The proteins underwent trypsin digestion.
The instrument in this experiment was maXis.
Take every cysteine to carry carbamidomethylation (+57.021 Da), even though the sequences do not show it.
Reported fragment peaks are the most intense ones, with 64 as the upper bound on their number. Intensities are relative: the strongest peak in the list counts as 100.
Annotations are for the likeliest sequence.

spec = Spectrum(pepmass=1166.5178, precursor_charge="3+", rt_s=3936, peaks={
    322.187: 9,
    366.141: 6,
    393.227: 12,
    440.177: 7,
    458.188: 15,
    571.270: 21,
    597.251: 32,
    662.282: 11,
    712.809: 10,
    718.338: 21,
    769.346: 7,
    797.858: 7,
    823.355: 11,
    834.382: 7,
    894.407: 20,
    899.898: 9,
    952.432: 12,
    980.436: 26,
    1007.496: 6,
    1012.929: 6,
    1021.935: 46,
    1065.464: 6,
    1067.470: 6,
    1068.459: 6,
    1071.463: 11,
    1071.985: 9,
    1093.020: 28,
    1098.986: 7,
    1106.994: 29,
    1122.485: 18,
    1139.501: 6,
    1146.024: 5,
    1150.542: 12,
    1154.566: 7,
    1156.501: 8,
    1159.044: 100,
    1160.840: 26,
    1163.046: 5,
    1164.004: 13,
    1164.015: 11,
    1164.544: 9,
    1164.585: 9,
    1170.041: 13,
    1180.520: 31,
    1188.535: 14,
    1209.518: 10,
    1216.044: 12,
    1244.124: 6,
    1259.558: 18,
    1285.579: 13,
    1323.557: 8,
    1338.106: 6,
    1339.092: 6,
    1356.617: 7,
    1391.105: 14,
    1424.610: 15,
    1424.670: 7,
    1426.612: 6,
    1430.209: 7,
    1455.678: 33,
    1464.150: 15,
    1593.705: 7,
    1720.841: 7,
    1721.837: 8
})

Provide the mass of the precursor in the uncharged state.
Take the m/z, subtract 1.00728, multiply what remains by 3, and you get 3496.532 Da.

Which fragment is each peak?
322.19  y2
393.23  y3
823.36  y7
894.41  y8
1065.46  y10
1122.49  y11
1209.52  y12
1323.56  y13
662.28  y13^2
1424.61  y14
712.81  y14^2
769.35  y15^2
797.86  y16^2
899.90  y18^2
1021.94  y20^2
1071.46  y21^2
1106.99  y22^2
1180.52  y23^2
1216.04  y24^2
1259.56  y25^2
1464.15  y28^2
458.19  b5
571.27  b6
718.34  b7
980.44  b9
1067.47  b10
1285.58  b12
1356.62  b13
1455.68  b14
1012.93  y20-18^2
440.18  b5-18
1160.84  p-17^3

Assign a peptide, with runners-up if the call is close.
#1 SDPSAIFDFSAFAVDEGFGLTNSGGNADEDAAFR	almost certain, 99%

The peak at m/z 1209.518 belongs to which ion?
mz=1209.518; ion=y12; description=the last 12 residues (SGGNADEDAAFR), charge 1+

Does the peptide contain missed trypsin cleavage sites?
It has none.

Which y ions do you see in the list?
y2, y3, y7, y8, y10, y11, y12, y13, y14, y15, y16, y18, y20, y21, y22, y23, y24, y25 and y28.